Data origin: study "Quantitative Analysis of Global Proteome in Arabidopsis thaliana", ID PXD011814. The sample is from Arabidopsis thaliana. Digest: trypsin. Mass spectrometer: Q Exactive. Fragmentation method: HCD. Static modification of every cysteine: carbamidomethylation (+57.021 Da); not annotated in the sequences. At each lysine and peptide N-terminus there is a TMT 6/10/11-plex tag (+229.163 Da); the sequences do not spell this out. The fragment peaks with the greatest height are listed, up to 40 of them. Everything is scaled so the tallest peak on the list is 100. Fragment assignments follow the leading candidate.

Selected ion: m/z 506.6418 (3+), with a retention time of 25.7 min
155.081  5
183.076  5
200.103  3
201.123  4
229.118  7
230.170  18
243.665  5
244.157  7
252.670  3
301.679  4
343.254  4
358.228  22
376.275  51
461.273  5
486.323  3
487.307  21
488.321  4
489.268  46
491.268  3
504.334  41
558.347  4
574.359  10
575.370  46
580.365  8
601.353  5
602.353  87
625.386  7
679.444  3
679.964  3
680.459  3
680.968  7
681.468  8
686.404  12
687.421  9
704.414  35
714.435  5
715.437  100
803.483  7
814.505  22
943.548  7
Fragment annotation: 376.275 [y1], 504.334 [y2], 252.670 [y2²⁺], 575.370 [y3], 704.414 [y4], 803.483 [y5], 358.228 [b1], 489.268 [b2], 602.353 [b3], 715.437 [b4], 814.505 [b5], 943.548 [b6], 486.323 [y2-H2O], 487.307 [y2-NH3], 244.157 [y2-NH3²⁺], 558.347 [y3-NH3], 686.404 [y4-H2O], 461.273 [a2], 574.359 [a3], 200.103 [internal AQ], 201.123 [internal VE-CO], 229.118 [internal VE], 230.170 [tag ion]
Best match: QMLLVEAQK
Certainty: 99%
Elemental formula: C62[13C]8H122N14[15N]2O18S
Monoisotopic mass: 1516.9053 Da
Mass error: -1.1 ppm
Cleavages seen: 8 of 8
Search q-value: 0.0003